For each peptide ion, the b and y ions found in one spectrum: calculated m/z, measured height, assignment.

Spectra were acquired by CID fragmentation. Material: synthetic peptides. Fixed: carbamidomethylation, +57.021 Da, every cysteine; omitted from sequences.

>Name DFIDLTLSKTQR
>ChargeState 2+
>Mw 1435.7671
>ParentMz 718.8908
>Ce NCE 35
• 1262.66 → 8 b11
• 1174.68 → 8 y10
• 1134.60 → 6 b10
• 1061.59 → 63 y9
• 1033.56 → 3 b9
• 946.57 → 46 y8
• 905.46 → 8 b8
• 833.48 → 100 y7
• 818.43 → 9 b7
• 732.44 → 56 y6
• 705.35 → 18 b6
• 661.38 → 67 y11^2
• 631.83 → 7 b11^2
• 619.35 → 77 y5
• 604.30 → 15 b5
• 587.84 → 54 y10^2
• 567.81 → 4 b10^2
• 532.32 → 27 y4
• 531.30 → 36 y9^2
• 517.28 → 3 b9^2
• 491.21 → 35 b4
• 473.79 → 20 y8^2
• 417.25 → 7 y7^2
• 404.23 → 31 y3
• 376.19 → 12 b3
• 366.72 → 3 y6^2
• 303.18 → 11 y2
• 263.10 → 23 b2

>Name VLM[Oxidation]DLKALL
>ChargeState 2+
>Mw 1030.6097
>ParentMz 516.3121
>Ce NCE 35
• 932.55 → 3 y8
• 900.52 → 85 b8
• 819.46 → 100 y7
• 787.44 → 51 b7
• 716.40 → 8 b6
• 672.43 → 55 y6
• 588.31 → 31 b5
• 557.40 → 12 y5
• 475.22 → 11 b4
• 466.78 → 43 y8^2
• 450.76 → 70 b8^2
• 444.32 → 21 y4
• 410.24 → 41 y7^2
• 394.22 → 13 b7^2
• 360.20 → 17 b3
• 316.22 → 4 y3
• 245.19 → 11 y2
• 213.16 → 24 b2

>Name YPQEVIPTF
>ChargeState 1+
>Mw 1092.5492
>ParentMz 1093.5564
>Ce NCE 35
• 928.48 → 6 b8
• 827.43 → 2 b7
• 730.38 → 100 b6
• 617.29 → 24 b5
• 518.22 → 8 b4
• 477.27 → 4 y4
• 389.18 → 2 b3
• 364.19 → 2 y3

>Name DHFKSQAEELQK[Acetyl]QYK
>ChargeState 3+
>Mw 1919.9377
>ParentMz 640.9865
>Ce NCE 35
• 1393.70 → 2 y11
• 1313.61 → 1 b11
• 1185.55 → 4 b10
• 1178.61 → 3 y9
• 1107.57 → 8 y8
• 1072.47 → 9 b9
• 978.53 → 30 y7
• 943.43 → 9 b8
• 887.92 → 34 b14^2
• 849.48 → 41 y6
• 834.93 → 100 y13^2
• 814.38 → 8 b7
• 806.39 → 18 b13^2
• 761.40 → 19 y12^2
• 743.35 → 6 b6
• 742.36 → 23 b12^2
• 736.40 → 66 y5
• 697.35 → 2 y11^2
• 657.31 → 12 b11^2
• 608.34 → 54 y4
• 593.28 → 41 b10^2
• 589.81 → 4 y9^2
• 554.29 → 2 y8^2
• 536.74 → 33 b9^2
• 528.26 → 22 b4
• 489.77 → 4 y7^2
• 472.22 → 15 b8^2
• 438.23 → 13 y3
• 425.25 → 12 y6^2
• 407.70 → 7 b7^2
• 400.16 → 13 b3
• 372.18 → 3 b6^2
• 368.70 → 4 y5^2
• 310.18 → 13 y2
• 253.09 → 24 b2